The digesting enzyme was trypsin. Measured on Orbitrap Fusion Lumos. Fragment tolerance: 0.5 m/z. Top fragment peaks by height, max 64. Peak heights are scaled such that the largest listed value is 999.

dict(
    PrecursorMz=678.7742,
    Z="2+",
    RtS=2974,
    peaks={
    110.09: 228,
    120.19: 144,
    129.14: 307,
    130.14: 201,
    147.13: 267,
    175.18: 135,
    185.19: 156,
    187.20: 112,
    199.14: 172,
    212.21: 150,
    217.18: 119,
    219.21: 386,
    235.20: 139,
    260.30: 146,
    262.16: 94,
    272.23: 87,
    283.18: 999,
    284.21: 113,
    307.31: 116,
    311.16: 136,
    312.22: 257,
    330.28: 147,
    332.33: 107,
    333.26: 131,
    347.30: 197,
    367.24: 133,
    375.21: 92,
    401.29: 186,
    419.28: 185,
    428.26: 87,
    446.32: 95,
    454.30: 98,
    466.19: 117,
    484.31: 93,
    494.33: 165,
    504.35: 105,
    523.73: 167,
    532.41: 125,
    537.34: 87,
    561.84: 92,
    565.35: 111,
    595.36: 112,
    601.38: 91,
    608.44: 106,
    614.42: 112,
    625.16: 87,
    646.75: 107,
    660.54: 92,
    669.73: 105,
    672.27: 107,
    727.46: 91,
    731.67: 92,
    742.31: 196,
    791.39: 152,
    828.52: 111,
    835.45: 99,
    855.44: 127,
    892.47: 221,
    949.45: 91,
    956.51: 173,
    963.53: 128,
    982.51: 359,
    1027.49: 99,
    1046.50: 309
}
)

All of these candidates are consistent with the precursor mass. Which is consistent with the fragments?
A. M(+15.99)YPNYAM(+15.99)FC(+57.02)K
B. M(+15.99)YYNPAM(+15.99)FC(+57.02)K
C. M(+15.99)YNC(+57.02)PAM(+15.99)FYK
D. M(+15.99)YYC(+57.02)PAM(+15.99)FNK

Select A (M(+15.99)YPNYAM(+15.99)FC(+57.02)K). Number of matched b and y ions: 10 for A, 8 for B, 4 for C and 6 for D.

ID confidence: very strong
Fragment assignments:
147.13  y1
307.31  y2
454.30  y3
601.38  y4
672.27  y5
835.45  y6
949.45  y7
1046.50  y8
523.73  y8^2+
311.16  b2
129.14  y1-H2O
283.18  a2
669.73  precursor-H2O^2+